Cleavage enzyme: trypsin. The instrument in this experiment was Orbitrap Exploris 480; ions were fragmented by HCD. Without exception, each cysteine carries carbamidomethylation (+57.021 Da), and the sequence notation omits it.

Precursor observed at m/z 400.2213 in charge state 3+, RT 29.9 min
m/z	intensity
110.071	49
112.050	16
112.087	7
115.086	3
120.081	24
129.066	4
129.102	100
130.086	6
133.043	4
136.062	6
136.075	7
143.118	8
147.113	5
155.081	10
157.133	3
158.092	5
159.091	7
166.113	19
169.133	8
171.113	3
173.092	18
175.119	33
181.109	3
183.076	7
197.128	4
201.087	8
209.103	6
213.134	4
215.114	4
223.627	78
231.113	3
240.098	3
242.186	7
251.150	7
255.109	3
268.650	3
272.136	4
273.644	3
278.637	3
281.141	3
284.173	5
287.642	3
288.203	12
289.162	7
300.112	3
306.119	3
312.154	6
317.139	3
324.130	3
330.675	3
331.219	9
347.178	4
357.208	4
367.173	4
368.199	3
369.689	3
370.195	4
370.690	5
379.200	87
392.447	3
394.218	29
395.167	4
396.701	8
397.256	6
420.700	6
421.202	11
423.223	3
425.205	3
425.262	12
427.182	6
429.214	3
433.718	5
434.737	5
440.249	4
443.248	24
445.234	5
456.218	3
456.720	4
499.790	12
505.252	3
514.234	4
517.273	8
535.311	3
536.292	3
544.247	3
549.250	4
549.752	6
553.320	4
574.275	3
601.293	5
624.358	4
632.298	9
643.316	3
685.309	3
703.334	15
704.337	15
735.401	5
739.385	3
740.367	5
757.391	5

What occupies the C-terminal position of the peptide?
It is arginine (R).

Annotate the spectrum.
y1	175.119
y2	331.219
y2++	166.113
y3++	223.627
y4++	281.141
y5++	330.675
y6	757.391
y6++	379.200
y7++	443.248
y8++	499.790
y9++	535.311
y9+++	357.208
b2	201.087
y1-NH3	158.092
y3-NH3++	215.114
y4-NH3	544.247
y4-H2O++	272.136
y5-NH3	643.316
y6-H2O	739.385
y6-NH3	740.367
y6-H2O++	370.195
y6-NH3++	370.690
y7-NH3++	434.737
b2-H2O	183.076
b7-H2O	735.401
a2	173.092
parent-H2O+++	394.218
int(PV-CO)	169.133
int(PV)	197.128
int(LK)	242.186
int(PVD)	312.154
int(PVDD)	427.182
int(KPVD)	440.249
Imm-R-NH3	112.087

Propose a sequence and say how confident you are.
* EALKPVDDRR, probability 99%
Probable second peptide in the scan: CRKEFQQAQHLR/4 at m/z 400.96, with y2 288.203, b2 317.139, y3 425.262, b3 445.234, y4 553.320, b4 574.275, y5 624.358